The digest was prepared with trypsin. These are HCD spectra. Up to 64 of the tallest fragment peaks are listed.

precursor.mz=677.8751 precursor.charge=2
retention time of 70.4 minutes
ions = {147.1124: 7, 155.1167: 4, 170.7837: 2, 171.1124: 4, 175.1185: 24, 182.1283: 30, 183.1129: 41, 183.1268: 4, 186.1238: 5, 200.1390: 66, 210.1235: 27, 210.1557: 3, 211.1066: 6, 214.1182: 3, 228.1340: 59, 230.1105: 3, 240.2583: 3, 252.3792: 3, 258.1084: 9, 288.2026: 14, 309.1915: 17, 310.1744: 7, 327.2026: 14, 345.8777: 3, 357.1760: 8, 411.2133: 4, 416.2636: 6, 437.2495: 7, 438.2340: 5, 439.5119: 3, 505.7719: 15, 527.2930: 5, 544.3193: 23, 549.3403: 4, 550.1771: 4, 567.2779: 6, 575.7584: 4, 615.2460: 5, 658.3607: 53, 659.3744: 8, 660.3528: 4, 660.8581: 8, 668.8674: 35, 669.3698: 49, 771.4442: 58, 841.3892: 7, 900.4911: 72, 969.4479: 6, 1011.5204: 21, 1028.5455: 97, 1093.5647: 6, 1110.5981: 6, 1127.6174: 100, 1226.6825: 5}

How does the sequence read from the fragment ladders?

With m/z 677.8751 and charge 2+, the precursor has a neutral mass of 1353.736 Da.

Take water plus a proton (19.018) as the start and read the y series from the C-terminus:
y1 175.1185: +156.1007 = R
y2 288.2026: +113.0841 = L/I
y3 416.2636: +128.0610 = Q
y4 544.3193: +128.0557 = Q
y5 658.3607: +114.0414 = N
y6 771.4442: +113.0835 = L/I
y7 900.4911: +129.0469 = E
y8 1028.5455: +128.0544 = Q
y9 1127.6174: +99.0719 = V
y10 1226.6825: +99.0651 = V
Remaining mass between the last y ion and MH+: 128.06 = Q

b ladder (N-terminus first), start = proton (1.007):
b2 228.1340: +227.1267 = a gap that may be A + R, or L/I + N, or Q + V (this step gives no order)
b3 327.2026: +99.0686 = V

QVVQELNQQIR, calculated mass 1353.736 Da, is the peptide that was matched. Telling L from I takes more than these masses.

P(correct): 99%
Fragment assignments: 175.1185 y1; 200.1390 a2; 210.1235 b2-H2O; 211.1066 b2-NH3; 228.1340 b2; 258.1084 QE internal; 288.2026 y2; 309.1915 b3-H2O; 310.1744 b3-NH3; 327.2026 b3; 357.1760 VQE internal; 416.2636 y3; 437.2495 b4-H2O; 438.2340 b4-NH3; 505.7719 y8-H2O++; 527.2930 y4-NH3; 544.3193 y4; 567.2779 b5-NH3; 658.3607 y5; 668.8674 precursor-H2O++; 669.3698 precursor-H2O++ isotope; 771.4442 y6; 900.4911 y7; 1011.5204 y8-NH3; 1028.5455 y8; 1110.5981 y9-NH3; 1127.6174 y9; 1226.6825 y10